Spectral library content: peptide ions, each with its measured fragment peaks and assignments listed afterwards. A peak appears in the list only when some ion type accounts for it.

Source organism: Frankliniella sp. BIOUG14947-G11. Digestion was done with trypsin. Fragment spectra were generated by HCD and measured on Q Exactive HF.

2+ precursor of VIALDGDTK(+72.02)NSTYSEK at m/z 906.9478
129.102 6 y1-H2O
130.086 4 y1-NH3
147.112 11 y1
157.133 18 int IA-CO
185.128 14 int IA
185.165 90 a2
213.159 88 b2
258.144 4 y2-H2O
276.155 6 y2
284.196 100 b3
300.155 15 int ALD
363.187 25 y3
369.286 6 a4
397.280 9 b4
413.240 6 int IALD
512.308 7 b5
526.249 18 y4
627.298 12 y5
651.290 3 y11++
708.806 5 y12++
714.327 16 y6
756.348 7 y13-H2O++
765.349 12 y13++
791.859 6 y14-H2O++
792.363 7 y14-H2O++ 13C
800.869 8 y14++
828.372 28 y7
1028.485 25 y8
1112.517 3 y9-NH3
1129.534 29 y9
1244.567 14 y10
1301.583 53 y11
1398.598 7 y12-H2O
1399.584 6 y12-NH3
1416.607 77 y12
1512.662 5 y13-NH3
1529.689 27 y13
1600.730 36 y14
Confidence: 90%

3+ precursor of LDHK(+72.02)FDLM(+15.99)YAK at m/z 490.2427
110.072 33 imm(H)
120.081 100 imm(F)
129.102 59 y1-H2O
130.086 41 y1-NH3
136.076 41 imm(Y)
147.113 50 y1
200.139 17 y2-H2O
218.150 39 y2
338.182 20 a3
366.178 22 b3
381.213 60 y3
414.697 17 b6++
453.210 31 int DHK(+72.02)
464.250 52 y4-CH4SO
528.249 63 y4
538.298 19 a4
566.295 36 b4
577.335 30 y5-CH4SO
600.279 25 int DHK(+72.02)F
641.334 46 y5
692.361 30 y6-CH4SO
713.362 26 b5
756.358 29 y6
828.387 65 b6
839.425 19 y7-CH4SO
941.473 18 b7
Confidence: 90%

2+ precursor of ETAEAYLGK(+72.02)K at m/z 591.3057
129.102 30 y1-H2O
130.086 11 y1-NH3
136.076 27 imm(Y)
147.113 26 y1
173.092 20 int TA
201.087 47 int AE
203.103 25 a2
213.086 39 b2-H2O
231.097 16 b2
258.144 13 int GK(+72.02)
272.124 22 int AEA
284.124 31 b3-H2O
347.229 22 y2
404.249 74 y3
413.166 33 b4-H2O
484.202 40 b5-H2O
517.333 70 y4
680.396 85 y5
751.432 100 y6
862.468 10 y7-H2O
880.477 40 y7
951.511 50 y8
Confidence: 90%